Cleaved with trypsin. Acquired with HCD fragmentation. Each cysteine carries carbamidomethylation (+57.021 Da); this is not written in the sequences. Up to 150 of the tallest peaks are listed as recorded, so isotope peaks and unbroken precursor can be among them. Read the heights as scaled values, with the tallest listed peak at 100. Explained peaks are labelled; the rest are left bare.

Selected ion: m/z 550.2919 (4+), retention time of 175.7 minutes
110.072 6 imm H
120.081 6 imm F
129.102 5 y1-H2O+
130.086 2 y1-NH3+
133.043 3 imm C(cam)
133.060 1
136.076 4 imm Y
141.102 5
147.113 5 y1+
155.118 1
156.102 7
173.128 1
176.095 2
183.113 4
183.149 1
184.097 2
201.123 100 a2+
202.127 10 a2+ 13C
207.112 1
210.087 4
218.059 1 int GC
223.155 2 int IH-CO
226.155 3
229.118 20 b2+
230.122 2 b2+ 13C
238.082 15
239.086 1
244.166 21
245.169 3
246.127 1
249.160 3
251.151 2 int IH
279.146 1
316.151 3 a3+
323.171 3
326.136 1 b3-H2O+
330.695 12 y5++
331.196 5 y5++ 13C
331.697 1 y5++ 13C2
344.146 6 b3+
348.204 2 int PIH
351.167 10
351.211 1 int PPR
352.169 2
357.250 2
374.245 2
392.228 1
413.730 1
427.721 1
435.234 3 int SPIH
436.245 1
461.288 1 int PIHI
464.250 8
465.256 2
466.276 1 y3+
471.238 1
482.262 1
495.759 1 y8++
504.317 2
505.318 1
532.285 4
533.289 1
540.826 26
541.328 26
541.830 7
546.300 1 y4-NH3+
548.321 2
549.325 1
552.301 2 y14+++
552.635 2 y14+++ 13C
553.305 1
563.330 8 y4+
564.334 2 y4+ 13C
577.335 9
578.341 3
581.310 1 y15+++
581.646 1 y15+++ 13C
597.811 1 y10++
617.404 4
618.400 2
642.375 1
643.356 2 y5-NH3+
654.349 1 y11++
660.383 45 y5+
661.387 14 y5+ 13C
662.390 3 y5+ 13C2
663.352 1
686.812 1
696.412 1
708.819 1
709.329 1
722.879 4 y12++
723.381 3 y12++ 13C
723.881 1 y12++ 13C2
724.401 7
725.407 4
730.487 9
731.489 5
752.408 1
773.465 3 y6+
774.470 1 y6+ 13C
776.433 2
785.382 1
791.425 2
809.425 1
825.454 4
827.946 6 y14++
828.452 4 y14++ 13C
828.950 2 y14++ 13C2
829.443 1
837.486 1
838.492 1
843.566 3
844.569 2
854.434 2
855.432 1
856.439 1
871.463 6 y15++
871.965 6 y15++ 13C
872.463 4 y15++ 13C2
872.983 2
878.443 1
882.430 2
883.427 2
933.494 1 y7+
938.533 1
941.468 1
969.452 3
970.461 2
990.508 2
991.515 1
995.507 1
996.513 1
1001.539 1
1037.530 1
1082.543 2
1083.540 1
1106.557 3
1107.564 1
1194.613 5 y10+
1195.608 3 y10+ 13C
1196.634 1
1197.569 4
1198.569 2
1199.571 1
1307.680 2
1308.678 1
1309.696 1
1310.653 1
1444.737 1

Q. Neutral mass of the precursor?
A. (m/z − 1.00728) × 4 = 2197.138 Da.

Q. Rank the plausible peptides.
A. DIDLSPIHIGFGCIPPRYK
Confidence: 99%

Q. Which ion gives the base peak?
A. The ion a2+ gives the peak at m/z 201.123; it corresponds to the first 2 residues (DI), charge 1+, minus CO.